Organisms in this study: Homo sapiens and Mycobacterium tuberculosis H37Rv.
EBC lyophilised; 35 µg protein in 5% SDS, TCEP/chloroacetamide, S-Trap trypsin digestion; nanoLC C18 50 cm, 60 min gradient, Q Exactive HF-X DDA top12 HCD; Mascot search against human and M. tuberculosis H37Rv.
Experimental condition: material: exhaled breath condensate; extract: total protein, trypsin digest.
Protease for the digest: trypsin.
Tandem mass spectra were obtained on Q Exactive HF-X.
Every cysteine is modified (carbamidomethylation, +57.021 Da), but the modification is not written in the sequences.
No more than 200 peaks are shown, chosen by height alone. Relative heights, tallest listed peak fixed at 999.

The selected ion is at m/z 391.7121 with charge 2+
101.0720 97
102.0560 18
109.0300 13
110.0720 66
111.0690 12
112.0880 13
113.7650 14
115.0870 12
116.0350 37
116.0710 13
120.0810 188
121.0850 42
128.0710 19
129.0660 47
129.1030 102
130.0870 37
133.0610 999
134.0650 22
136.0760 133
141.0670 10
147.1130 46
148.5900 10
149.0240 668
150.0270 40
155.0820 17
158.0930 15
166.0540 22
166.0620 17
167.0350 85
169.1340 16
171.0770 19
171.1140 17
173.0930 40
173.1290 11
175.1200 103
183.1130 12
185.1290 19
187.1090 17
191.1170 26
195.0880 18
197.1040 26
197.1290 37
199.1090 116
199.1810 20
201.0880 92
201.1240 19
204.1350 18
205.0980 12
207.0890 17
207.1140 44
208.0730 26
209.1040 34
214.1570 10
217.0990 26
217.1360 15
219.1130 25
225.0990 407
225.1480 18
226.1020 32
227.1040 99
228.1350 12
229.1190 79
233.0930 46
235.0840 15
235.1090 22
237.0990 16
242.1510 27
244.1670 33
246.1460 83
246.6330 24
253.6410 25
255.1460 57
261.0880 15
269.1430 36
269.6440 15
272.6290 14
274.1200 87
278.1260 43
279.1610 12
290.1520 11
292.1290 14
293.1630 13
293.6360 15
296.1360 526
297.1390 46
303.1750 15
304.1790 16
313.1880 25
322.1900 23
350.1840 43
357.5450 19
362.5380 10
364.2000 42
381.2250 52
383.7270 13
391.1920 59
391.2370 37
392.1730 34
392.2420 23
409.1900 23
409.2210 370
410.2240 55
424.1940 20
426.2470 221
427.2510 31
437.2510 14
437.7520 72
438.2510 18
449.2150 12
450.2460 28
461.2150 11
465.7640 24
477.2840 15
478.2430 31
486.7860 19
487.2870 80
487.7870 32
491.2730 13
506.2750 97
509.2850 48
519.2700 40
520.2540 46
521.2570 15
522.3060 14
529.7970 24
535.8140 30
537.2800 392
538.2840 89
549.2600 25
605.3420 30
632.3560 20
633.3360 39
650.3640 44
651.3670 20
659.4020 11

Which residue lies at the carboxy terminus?
N = asparagine.

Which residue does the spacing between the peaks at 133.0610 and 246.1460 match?
The match is leucine or isoleucine (L/I): gap 113.0850, residue mass 113.0841.

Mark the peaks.
133.06 y1; 246.15 y2; 487.29 y4; 225.10 b2; 296.14 b3; 409.22 b4; 537.28 b5; 269.14 b5^2; 650.36 b6; 116.04 y1-NH3; 228.14 y2-H2O; 229.12 y2-NH3; 207.09 b2-H2O; 278.13 b3-H2O; 519.27 b5-H2O; 520.25 b5-NH3; 632.36 b6-H2O; 633.34 b6-NH3; 197.10 a2; 381.23 a4; 509.29 a5; 185.13 int AL; 209.10 int HA; 214.16 int LQ-CO; 242.15 int LQ; 313.19 int ALQ; 322.19 int HAL; 450.25 int HALQ; 101.07 Imm-Q; 110.07 Imm-H; 134.07 y1 13C; 226.10 b2 13C; 269.64 b5^2 13C; 297.14 b3 13C; 410.22 b4 13C; 521.26 b5-NH3 13C; 538.28 b5 13C; 651.37 b6 13C

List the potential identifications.
SHALQLN (confidence 90%)